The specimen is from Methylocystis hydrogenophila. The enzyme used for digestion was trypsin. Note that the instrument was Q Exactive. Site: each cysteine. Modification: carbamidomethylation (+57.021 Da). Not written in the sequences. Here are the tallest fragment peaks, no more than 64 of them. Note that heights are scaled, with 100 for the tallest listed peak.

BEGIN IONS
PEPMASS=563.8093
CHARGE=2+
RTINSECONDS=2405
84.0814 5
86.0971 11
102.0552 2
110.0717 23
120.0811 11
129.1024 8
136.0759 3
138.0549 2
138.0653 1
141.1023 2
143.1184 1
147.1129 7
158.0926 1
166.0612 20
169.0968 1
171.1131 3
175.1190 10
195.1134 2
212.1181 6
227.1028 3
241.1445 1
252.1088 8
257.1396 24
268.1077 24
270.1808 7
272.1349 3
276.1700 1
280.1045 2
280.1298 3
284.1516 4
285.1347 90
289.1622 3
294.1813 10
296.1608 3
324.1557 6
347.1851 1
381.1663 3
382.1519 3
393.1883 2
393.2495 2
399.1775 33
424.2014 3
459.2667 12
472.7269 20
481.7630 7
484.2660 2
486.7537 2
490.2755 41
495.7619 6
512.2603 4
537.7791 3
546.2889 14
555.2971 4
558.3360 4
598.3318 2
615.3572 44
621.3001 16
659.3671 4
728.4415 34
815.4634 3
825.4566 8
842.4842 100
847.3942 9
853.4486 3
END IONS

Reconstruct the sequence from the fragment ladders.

The precursor at m/z 563.8093 with charge 2+ has a neutral mass of 1125.604 Da.

y series (read from the C-terminus; start 19.018, water plus a proton):
y1 175.1190: +156.1012 = R
y2 289.1622: +114.0432 = N
y4 459.2667: +170.1045 = possibly A + V, or G + L/I
y5 558.3360: +99.0693 = V
y6 615.3572: +57.0212 = G
y7 728.4415: +113.0843 = L/I
y8 842.4842: +114.0427 = N
Whole peptide (MH+) minus the last y ion: 284.13 = possibly F + H

Beginning at a proton (1.007), read the b ions from the N-terminus:
b2 285.1347: +284.1274 = possibly F + H
b3 399.1775: +114.0428 = N
b4 512.2603: +113.0828 = L/I

From these steps alone: (284.1274 Da)NLGV(170.1045 Da)NR. I and L are not distinguished.

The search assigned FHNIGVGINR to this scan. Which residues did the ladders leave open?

284.1274 = FH (calculated 284.127)
170.1045 = GI (calculated 170.106)
The whole peptide comes to 1125.604 Da, against 1125.604 measured.

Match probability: 0.99
Fragment ions:
86.0971: imm. L/I
110.0717: imm. H
120.0811: imm. F
143.1184: internal-IG-CO
158.0926: y1-NH3
171.1131: internal-IG
175.1190: y1
252.1088: internal-HN
257.1396: a2
270.1808: internal-IGV
272.1349: y2-NH3
285.1347: b2
289.1622: y2
381.1663: b3-H2O
382.1519: b3-NH3
399.1775: b3
459.2667: y4
481.7630: y9-NH3++
484.2660: a4
490.2755: y9++
512.2603: b4
555.2971: precursor-NH3++
558.3360: y5
598.3318: y6-NH3
615.3572: y6
728.4415: y7
825.4566: y8-NH3
842.4842: y8